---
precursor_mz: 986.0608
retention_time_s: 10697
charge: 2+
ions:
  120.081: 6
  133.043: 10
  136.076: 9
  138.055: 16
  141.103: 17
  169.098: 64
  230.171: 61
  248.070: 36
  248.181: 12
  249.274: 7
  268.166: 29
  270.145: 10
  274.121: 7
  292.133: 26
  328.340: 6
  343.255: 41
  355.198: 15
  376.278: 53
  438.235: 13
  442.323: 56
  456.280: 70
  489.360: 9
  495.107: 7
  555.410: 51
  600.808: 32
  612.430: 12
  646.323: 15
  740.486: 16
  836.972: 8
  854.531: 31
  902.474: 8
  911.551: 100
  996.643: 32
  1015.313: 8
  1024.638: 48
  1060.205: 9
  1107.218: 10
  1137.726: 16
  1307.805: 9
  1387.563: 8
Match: [+229.1629]-LVIGQNGILSTPAVSC[+57.0215]I (99%)
Chemical formula: C84[13C]4H152N21[15N]O26S
Calculated monoisotopic mass: 1970.1073 Da
Mass error: -0.1 ppm
Bond coverage: 11 of 16
Protein match: Phosphoglucomutase-1 (PGM1, P36871)
Organism: Homo sapiens
Residues the ladder does not order: S10-T11, P12-S15, C16-I17
Peak labels:
911.551 → b7
169.098 → int. PA
230.171 → whole tag
442.323 → b2
555.410 → b3
1024.638 → b8
343.255 → b1
248.070 → int. SC[+57.0215]
996.643 → a8
854.531 → b6
268.166 → int. PAV
292.133 → y2
141.103 → int. PA-CO
740.486 → b5
1137.726 → b9
355.198 → int. PAVS
646.323 → y6
612.430 → b4
133.043 → C(cam) immonium
270.145 → int. TPA
274.121 → y2-H2O

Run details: The sample was sourced from Homo sapiens. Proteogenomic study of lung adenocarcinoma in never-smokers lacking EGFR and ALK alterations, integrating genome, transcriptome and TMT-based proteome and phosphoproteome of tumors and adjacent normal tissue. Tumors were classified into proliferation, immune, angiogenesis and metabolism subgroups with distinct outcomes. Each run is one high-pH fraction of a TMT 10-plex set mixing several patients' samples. Conditions of this sample: material: lung tissue; clinical group: never-smoker lung adenocarcinoma without EGFR or ALK alteration; extract: tryptic peptides, high-pH reversed-phase fraction, global proteome; fraction: 22. Digest: trypsin. Acquired on Q Exactive with HCD.